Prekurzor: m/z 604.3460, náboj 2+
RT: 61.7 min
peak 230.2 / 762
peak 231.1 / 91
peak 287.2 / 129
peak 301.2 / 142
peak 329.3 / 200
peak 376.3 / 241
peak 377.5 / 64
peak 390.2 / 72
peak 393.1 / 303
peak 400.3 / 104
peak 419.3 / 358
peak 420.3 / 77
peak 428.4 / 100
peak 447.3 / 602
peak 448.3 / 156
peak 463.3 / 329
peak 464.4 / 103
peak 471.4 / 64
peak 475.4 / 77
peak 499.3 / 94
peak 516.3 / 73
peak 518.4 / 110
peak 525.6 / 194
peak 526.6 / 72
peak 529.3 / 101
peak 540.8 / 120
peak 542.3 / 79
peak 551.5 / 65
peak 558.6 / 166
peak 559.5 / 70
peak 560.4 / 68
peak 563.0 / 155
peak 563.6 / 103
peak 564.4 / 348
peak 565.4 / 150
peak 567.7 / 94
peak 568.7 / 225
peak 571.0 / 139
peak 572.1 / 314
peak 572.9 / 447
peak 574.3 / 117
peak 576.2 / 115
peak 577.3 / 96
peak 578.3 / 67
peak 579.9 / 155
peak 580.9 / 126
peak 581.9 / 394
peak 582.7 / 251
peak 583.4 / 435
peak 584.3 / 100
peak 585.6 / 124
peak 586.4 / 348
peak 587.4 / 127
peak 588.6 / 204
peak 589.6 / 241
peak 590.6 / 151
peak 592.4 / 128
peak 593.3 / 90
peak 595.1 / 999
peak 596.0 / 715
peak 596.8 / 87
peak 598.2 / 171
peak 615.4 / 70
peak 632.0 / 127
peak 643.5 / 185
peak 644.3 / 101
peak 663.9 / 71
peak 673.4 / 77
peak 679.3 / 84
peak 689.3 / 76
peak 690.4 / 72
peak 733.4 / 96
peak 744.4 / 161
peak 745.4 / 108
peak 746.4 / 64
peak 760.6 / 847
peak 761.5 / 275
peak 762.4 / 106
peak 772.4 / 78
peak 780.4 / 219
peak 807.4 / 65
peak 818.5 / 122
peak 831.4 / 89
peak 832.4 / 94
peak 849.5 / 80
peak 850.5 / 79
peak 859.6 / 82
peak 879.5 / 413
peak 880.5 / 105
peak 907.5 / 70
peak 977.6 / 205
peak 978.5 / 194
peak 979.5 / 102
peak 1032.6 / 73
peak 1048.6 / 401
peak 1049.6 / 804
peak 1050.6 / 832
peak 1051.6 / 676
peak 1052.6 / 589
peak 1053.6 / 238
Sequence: (+229.16)-VVTGSVSSSR
Confidence: near certain, 99%
Modified residues: a TMT 6/10/11-plex tag on the N-terminus; Elemental formula: C47[13C]4H91N14[15N]O18; Calculated mass: 1206.6771 Da; Error: +0.3 ppm; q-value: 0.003; Source protein: Serine/threonine-protein kinase Nek4 (NEK4, P51957); Location: 592-601; Organism: Homo sapiens; Precursor neutral mass: 1206.677 Da; Order taken from the database: S8-R10
Peak annotations: 301.2 (a1), 329.3 (b1), 400.3 (a2), 428.4 (b2), 529.3 (b3), 586.4 (b4), 587.4 (b4 M+1), 595.1 (p-18(2+)), 673.4 (b5), 679.3 (y7), 772.4 (b6), 780.4 (y8), 859.6 (b7), 879.5 (y9), 880.5 (y9 M+1)

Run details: The sample analysed here came from Homo sapiens. The proteins were cleaved with trypsin. Instrument = Orbitrap Fusion; fragmentation = CID. Fragment masses are of low resolution, good to about 0.5 m/z.